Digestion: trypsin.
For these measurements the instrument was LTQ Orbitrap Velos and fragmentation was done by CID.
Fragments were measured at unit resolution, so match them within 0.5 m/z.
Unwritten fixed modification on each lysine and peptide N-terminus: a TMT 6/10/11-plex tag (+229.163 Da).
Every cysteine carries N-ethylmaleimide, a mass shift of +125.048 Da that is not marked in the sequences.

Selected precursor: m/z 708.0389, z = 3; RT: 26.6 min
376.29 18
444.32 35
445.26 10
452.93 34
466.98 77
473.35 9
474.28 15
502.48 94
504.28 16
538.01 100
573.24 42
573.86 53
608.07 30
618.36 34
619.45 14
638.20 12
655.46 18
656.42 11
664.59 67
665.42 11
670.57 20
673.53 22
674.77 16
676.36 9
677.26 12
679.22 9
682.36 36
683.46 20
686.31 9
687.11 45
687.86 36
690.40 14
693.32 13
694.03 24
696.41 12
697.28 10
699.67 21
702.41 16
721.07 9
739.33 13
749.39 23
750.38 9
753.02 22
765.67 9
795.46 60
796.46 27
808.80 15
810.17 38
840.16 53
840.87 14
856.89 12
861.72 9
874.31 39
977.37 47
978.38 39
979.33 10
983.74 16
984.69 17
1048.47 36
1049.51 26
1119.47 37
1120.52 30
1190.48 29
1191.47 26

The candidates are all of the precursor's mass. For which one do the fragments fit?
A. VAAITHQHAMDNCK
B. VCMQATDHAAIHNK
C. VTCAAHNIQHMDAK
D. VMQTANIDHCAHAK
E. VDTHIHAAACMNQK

Select E (VDTHIHAAACMNQK).

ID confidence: secure
Peaks accounted for:
m/z 538.01: b8++
m/z 502.48: b7++ or b11+++
m/z 466.98: b6++
m/z 664.59: y9++
m/z 795.46: b5+
m/z 840.16: y12++
m/z 977.37: y5+
m/z 573.24: b9++
m/z 874.31: b13++
m/z 810.17: b12++
m/z 1119.47: y7+
m/z 1048.47: y6+
m/z 682.36: b4+
m/z 444.32: b2+
m/z 618.36: y3+
m/z 1120.52: y7+ M+1
m/z 1190.48: y8+
m/z 796.46: b5+ M+1
m/z 1191.47: y8+ M+1
m/z 1049.51: y6+ M+1
m/z 749.39: y4+
m/z 753.02: b11++
m/z 683.46: b4+ M+1
m/z 376.29: y1+
m/z 504.28: y2+
m/z 619.45: y3+ M+1
m/z 445.26: b2+ M+1
m/z 721.07: y10++
m/z 750.38: y4+ M+1